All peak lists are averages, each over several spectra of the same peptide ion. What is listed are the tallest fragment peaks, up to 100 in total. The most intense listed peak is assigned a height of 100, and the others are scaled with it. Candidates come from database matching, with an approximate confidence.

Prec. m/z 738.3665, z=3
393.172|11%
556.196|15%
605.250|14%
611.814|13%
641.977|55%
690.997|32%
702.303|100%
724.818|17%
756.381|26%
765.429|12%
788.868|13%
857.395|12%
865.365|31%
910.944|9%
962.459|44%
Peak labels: 393.172 y3+, 605.250 y5+, 702.303 y6+, 865.365 y7+, 724.818 y13++, 788.868 y14++, 857.395 y15++, 962.459 y17++, 641.977 y17+++, 690.997 y18+++, 765.429 b7+, 756.381 b14++, 910.944 b17++, 556.196 PPDMD internal
Proposed peptide: AAFPLHKPPGANFYPPDMDK (good, 90%)
Chemical formula: C104H149N25O27S | Calculated mass: 2212.0775 Da | Share of listed intensity explained: 97% | Bond coverage: 9 of 19 | Stretches of unproven order: P4-L5, P8-F13, P16-D17, M18-K20

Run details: Species sampled: Zea mays. Fragmentation: CID.